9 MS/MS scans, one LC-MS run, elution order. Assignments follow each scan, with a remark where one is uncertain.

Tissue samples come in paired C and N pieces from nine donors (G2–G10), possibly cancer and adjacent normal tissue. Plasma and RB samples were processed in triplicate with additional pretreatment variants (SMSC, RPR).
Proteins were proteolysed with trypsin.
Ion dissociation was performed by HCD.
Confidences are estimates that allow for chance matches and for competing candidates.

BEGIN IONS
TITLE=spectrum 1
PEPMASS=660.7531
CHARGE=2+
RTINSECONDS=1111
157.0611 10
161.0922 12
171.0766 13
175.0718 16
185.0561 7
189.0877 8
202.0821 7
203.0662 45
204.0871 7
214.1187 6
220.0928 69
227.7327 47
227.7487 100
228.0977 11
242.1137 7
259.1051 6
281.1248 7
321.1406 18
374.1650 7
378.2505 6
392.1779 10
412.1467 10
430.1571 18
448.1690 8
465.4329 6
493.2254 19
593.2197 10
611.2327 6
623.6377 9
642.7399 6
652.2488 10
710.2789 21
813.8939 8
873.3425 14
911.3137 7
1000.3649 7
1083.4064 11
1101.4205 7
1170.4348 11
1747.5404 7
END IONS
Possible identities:
#1 SDSGTYGC[Carbamidomethyl]TATSN	0.99
Fragment matches: 220.09 = y2+ | 203.07 = b2+ | 710.28 = y7+ | 493.23 = y5+ | 430.16 = b5-H2O+ | 321.14 = y3+ | 175.07 = a2+ | 873.34 = y8+ | 171.08 = int(TS-H2O) | 161.09 = int(TS-CO) | 1170.43 = b12-H2O+ | 1083.41 = b11-H2O+ | 392.18 = y4+ | 593.22 = b6-H2O+ | 448.17 = b5+ | 189.09 = int(TS) | 1000.36 = b10+ | 185.06 = b2-H2O+ | 202.08 = y2-H2O+ | 374.17 = y4-H2O+ | 911.31 = b9-H2O+ | 1101.42 = b11+ | 611.23 = b6+

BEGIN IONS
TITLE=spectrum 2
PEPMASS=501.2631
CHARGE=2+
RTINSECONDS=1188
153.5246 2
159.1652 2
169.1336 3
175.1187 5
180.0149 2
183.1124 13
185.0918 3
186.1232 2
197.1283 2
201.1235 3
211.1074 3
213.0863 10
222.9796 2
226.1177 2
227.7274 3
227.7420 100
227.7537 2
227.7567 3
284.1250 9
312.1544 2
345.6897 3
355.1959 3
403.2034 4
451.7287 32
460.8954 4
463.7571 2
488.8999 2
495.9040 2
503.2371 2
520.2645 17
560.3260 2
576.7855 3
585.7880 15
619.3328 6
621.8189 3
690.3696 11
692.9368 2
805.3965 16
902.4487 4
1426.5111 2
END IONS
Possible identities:
#1 VPDAVGKC[Carbamidomethyl]R	0.99
Fragment matches: 451.73 = y8++ | 520.26 = y4+ | 805.40 = y7+ | 690.37 = y6+ | 284.13 = int(PDA) | 619.33 = y5+ | 175.12 = y1+ | 902.45 = y8+ | 403.20 = y7++ | 169.13 = a2+ | 345.69 = y6++ | 197.13 = b2+ | 503.24 = y4-NH3+ | 312.15 = b3+

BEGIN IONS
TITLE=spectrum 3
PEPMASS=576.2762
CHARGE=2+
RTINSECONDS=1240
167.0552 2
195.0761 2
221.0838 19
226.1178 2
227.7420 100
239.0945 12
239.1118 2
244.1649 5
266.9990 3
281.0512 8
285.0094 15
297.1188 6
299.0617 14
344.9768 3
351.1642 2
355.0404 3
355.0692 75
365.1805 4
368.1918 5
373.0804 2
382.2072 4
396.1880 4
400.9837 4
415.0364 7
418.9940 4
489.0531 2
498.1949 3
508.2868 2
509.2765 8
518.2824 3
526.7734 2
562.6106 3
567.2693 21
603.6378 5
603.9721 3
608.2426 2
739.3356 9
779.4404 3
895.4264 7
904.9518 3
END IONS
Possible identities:
#1 QQGVLQSS[Phospho]PK	0.70
#2 QQGVLQS[Phospho]SPK	0.20
Too few site-determining ions to place the modification firmly.
Fragment matches (best match): 567.27 = parent-H2O++ | 739.34 = y6+ | 509.28 = b5-NH3+ | 895.43 = y8+ | 297.12 = b3-NH3+ | 244.16 = y2+ | 396.19 = b4-NH3+ | 498.19 = y4+ | 608.24 = y5-H2O+ | 508.29 = b5-H2O+ | 239.11 = b2-H2O+

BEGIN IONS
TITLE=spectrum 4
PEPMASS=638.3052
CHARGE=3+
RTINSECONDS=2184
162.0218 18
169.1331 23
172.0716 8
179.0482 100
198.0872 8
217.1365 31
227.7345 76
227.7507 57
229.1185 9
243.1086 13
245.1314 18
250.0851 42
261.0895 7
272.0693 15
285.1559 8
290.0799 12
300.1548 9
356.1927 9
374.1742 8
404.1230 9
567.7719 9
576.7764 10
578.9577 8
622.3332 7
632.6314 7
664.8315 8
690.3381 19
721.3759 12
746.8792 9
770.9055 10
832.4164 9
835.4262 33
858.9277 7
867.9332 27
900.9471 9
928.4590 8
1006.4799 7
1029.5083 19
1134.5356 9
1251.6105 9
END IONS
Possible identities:
#1 EC[Carbamidomethyl]ISIHVGQAGVQIGNAC[Carbamidomethyl]	0.90
Fragment matches: 179.05 = y1+ | 250.09 = y2+ | 867.93 = b17++ | 690.34 = b13++ | 272.07 = b2-H2O+ | 243.11 = int(GNA) | 290.08 = b2+ | 576.78 = b11++ | 832.42 = b16++ | 404.12 = y4-NH3+ | 1251.61 = b12+ | 567.77 = b11-H2O++ | 356.19 = int(VGQA) | 1134.54 = b11-H2O+ | 746.88 = b14++ | 285.16 = int(VGQ) | 172.07 = int(GN) | 1006.48 = b9-H2O+ | 858.93 = b17-H2O++ | 632.63 = parent-NH3+++

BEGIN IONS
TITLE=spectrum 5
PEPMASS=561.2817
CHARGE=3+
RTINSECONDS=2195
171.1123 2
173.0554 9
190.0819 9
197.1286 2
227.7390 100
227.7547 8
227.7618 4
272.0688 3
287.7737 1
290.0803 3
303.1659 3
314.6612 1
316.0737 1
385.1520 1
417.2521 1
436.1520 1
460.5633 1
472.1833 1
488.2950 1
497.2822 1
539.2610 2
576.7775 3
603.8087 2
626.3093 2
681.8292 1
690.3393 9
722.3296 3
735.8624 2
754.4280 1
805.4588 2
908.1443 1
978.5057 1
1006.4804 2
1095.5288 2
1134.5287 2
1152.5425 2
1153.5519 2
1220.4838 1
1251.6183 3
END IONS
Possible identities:
#1 EC[Carbamidomethyl]ISIHVGQAGVQIGN	0.90
Fragment matches: 173.06 = y2-NH3+ | 690.34 = b13++ | 190.08 = y2+ | 290.08 = b2+ | 303.17 = y3+ | 272.07 = b2-H2O+ | 576.78 = b11++ | 1251.62 = b12+ | 722.33 = b6-H2O+ | 1134.53 = b11-H2O+ | 1153.55 = b11+ isotope | 626.31 = b12++ | 1152.54 = b11+ | 1006.48 = b9-H2O+ | 1095.53 = b10+ | 539.26 = b10-H2O++ | 385.15 = b3-H2O+ | 681.83 = b13-NH3++ | 472.18 = b4-H2O+

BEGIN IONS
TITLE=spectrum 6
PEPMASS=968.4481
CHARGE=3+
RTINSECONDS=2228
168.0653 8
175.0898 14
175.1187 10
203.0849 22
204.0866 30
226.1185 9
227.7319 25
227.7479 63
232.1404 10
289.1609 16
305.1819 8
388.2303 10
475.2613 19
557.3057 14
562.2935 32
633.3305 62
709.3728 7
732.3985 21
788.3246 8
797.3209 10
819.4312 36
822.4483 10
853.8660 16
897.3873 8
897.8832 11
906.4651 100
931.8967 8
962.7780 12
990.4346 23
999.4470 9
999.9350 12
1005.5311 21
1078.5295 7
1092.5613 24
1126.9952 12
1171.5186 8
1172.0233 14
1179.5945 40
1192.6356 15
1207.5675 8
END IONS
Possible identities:
#1 MAMGVSALTHS[Phospho]PSSSSISSVSSVASSVGGR	0.45
#2 MAMGVS[Phospho]ALTHSPSSSSISSVSSVASSVGGR	0.15
#3 MAMGVSALTHSPS[Phospho]SSSISSVSSVASSVGGR	0.10
#4 MAMGVSALTHSPSSS[Phospho]SISSVSSVASSVGGR	0.10
Too few site-determining ions to place the modification firmly.
Fragment matches (best match): 906.47 = y10+ | 633.33 = y7+ | 1179.59 = y13+ | 819.43 = y9+ | 562.29 = y6+ | 1092.56 = y12+ | 990.43 = b20-H2O++ | 203.08 = b2+ | 732.40 = y8+ | 1005.53 = y11+ | 475.26 = y5+ | 289.16 = y3+ | 853.87 = b17-H2O++ | 175.09 = a2+ | 1172.02 = b24++ isotope | 1127.00 = b23-H2O++ | 962.78 = parent-NH3+++ | 897.88 = b18-H2O++ isotope | 388.23 = y4+ | 175.12 = y1+ | 797.32 = b16-H2O++ | 232.14 = y2+ | 999.45 = b20++ | 1207.57 = y25++ | 897.39 = b18-H2O++ | 1171.52 = b24++

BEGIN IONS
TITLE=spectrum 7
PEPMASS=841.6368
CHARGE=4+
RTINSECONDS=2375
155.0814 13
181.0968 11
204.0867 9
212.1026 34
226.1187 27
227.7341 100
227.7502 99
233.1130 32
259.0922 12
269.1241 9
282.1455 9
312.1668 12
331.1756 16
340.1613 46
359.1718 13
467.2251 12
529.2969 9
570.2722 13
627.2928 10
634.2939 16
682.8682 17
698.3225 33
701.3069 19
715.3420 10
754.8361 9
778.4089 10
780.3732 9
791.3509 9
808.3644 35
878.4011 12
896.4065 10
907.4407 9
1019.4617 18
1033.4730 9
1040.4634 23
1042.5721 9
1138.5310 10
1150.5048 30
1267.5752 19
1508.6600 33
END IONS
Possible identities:
#1 LYQSAGGMPGGMPGGFP[Oxidation]GGGAPPSGGASSGPTIEEVD picked at isotope +1	0.50
Fragment matches: 808.36 = b8+ | 1508.66 = b16+ | 233.11 = y2+ | 1150.50 = b12+ | 1019.46 = b11+ | 780.37 = a8+ | 1033.47 = y10+

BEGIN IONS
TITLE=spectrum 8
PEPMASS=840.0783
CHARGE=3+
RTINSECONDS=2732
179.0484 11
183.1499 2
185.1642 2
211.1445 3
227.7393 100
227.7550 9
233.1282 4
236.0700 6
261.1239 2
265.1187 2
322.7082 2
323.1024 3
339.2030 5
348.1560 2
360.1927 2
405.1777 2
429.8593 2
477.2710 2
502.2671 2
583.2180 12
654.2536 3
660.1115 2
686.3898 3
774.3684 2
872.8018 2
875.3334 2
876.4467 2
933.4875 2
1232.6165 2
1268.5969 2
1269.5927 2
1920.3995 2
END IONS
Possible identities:
#1 YTIVVSATASDAAPLQYLAPYSGC[Carbamidomethyl]	0.90
Fragment matches: 583.22 = y5+ | 179.05 = y1+ | 236.07 = y2+ | 339.20 = int(PLQ) | 323.10 = y3+ | 686.39 = int(PLQYLA) | 654.25 = y6+ | 265.12 = b2+ | 1269.59 = y11+ isotope | 348.16 = int(PYS) | 502.27 = int(PLQY) | 1232.62 = b13-H2O+ | 477.27 = b4+ | 360.19 = b3-H2O+ | 405.18 = int(PYSG) | 1268.60 = y11+

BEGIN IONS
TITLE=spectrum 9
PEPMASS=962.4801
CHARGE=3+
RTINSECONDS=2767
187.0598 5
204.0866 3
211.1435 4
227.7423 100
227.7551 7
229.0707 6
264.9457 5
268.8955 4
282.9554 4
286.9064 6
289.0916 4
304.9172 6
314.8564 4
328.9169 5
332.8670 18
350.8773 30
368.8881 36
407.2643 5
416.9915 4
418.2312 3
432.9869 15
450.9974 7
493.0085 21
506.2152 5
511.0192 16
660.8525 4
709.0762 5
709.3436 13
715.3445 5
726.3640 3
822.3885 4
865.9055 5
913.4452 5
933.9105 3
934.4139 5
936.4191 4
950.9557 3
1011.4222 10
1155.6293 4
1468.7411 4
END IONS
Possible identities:
#1 ETEALLQSIGISPEPPLVPTPMS[Phospho]PSSK	0.70
Fragment matches: 709.34 = y13++ | 1011.42 = y9+ | 506.22 = y9++ | 865.91 = y16++ | 913.45 = y9-H3PO4+ | 715.34 = y7-H3PO4+ | 1155.63 = b11+ | 1468.74 = b14+ | 822.39 = y15++ | 418.23 = y4+ | 950.96 = y18++